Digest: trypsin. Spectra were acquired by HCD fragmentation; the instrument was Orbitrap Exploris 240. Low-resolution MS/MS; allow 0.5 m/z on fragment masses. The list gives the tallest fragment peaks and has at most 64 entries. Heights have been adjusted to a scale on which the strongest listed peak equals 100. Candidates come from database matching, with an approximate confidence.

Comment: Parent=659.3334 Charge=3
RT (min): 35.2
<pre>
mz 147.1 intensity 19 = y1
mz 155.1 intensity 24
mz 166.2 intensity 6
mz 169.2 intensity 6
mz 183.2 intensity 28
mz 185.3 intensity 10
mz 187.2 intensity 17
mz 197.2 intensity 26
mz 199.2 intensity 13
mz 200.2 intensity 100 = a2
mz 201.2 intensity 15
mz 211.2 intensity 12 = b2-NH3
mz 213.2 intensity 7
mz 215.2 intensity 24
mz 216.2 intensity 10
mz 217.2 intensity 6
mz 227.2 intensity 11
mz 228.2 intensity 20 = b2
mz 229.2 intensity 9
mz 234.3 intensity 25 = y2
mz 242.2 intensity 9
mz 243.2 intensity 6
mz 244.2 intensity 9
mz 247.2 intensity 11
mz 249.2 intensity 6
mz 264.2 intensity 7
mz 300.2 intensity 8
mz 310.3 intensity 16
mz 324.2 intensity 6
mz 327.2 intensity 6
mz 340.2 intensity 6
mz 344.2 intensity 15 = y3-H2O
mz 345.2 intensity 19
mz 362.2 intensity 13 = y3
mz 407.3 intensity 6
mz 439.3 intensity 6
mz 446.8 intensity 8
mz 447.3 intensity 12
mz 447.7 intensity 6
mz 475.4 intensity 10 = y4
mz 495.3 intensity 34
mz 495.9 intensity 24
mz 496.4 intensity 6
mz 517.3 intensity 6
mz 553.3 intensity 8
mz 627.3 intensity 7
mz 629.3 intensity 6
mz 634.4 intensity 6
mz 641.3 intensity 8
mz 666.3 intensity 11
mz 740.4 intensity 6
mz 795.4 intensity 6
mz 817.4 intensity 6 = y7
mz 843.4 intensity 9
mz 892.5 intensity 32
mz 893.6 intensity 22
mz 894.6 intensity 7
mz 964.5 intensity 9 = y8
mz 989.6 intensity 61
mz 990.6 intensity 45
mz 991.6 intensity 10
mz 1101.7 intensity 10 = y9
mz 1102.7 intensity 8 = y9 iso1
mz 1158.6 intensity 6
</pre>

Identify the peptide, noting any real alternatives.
{"NIQYENIHFENVIQSK": "99%"}

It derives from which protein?
Transport and Golgi organization protein 1 isoform X1 (LOC412103, A0A7M7L661), residues 541 to 556.

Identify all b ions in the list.
b2.

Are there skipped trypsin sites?
Count: 0.